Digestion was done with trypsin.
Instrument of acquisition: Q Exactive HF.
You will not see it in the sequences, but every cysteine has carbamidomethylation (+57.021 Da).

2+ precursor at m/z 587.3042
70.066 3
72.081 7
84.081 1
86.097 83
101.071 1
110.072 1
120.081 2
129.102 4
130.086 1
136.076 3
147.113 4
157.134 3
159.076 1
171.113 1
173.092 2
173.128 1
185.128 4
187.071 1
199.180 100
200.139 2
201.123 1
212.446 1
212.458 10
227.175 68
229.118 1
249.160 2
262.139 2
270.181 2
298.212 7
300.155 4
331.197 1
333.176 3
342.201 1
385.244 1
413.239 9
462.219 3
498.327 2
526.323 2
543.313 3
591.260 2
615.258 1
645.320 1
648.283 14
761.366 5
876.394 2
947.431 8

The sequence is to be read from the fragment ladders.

Precursor m/z = 587.3042, charge = 2+, neutral mass = 1172.594 Da.

Take water plus a proton (19.018) as the start and read the y series from the C-terminus:
y1 147.113: +128.095 = K
y2 262.139: +115.026 = D
y3 333.176: +71.037 = A
y4 462.219: +129.043 = E
y5 591.260: +129.041 = E
y6 648.283: +57.023 = G
y7 761.366: +113.083 = L/I
y8 876.394: +115.028 = D
y9 947.431: +71.037 = A
Going from the last y ion to the whole peptide (MH+): 226.17 = a mass that would fit L/I + L/I

b series (read from the N-terminus; start 1.007, a proton):
b2 227.175: +226.168 = a mass that would fit L/I + L/I
b3 298.212: +71.037 = A
b4 413.239: +115.027 = D
b5 526.323: +113.084 = L/I

These singly charged ions give only part of the sequence: [226.168 Da]ADLGEEADK. I and L are not distinguished.

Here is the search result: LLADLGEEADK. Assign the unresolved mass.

The gap of 226.168 is LL, calculated 226.168.
The peptide's calculated mass is 1172.592 Da.

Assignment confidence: near certain
Annotation:
199.180,a2
86.097,L/I immonium
227.175,b2
648.283,y6
413.239,b4
947.431,y9
298.212,b3
761.366,y7
300.155,LAD internal
129.102,y1-H2O
185.128,LA internal
147.113,y1
333.176,y3
462.219,y4
157.134,LA-CO internal
876.394,y8
498.327,a5
591.260,y5
262.139,y2
526.323,b5
187.071,AD internal
385.244,a4
130.086,y1-NH3
201.123,DL-CO internal
171.113,LG internal
84.081,K-NH3 immonium
159.076,AD-CO internal
229.118,DL internal